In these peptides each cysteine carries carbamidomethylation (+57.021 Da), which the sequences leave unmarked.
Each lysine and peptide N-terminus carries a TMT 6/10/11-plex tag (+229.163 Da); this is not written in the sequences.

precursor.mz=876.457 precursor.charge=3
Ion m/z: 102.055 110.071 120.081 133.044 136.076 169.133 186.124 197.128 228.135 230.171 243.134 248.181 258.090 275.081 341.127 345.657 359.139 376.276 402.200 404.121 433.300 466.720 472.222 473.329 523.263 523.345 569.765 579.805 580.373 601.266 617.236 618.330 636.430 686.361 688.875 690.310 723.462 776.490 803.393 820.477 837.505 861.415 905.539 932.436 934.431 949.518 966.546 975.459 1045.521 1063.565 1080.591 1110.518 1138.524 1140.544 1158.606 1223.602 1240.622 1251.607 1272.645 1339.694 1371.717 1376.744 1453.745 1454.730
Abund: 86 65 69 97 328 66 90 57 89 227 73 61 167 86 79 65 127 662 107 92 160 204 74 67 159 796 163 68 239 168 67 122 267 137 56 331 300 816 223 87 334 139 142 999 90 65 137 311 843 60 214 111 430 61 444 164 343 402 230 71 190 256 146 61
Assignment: SVSDQDNYIPCTLEPVFGK, high
Mods: only the fixed ones
Chemical formula: C111[13C]8H185N25[15N]2O37S
Cleavages seen: 10 of 18
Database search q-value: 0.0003
Source protein: Dysferlin (Dysf, A0A0G2K7B6)
Protein's organism: Rattus norvegicus
Precursor neutral mass: 2626.349 Da
Order taken from the database: S1-D4, Q5-D6, P10-L13, P15-V16
Ions assigned: imm. E = 102.055 | imm. F = 120.081 | imm. C(cam) = 133.044 | imm. Y = 136.076 | intact tag = 230.171 | int. PCT-H2O = 341.127 | int. PCT = 359.139 | y1 = 376.276 | y2 = 433.300 | int. IPCT = 472.222 | y3 = 580.373 | int. PCTLE = 601.266 | b4 = 618.330 | y10++ = 688.875 | y5 = 776.490 | b6 = 861.415 | y6 = 905.539 | b7 = 975.459 | b8 = 1138.524 | b9 = 1251.607 | y10 = 1376.744

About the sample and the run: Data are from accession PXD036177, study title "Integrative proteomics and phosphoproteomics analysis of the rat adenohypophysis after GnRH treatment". The material is from Rattus norvegicus. Experimental condition: material: adenohypophysis; multiplexed conditions: negative control and GnRH (gonadorelin) treated. The sample was digested using trypsin. Measured on Q Exactive HF (HCD).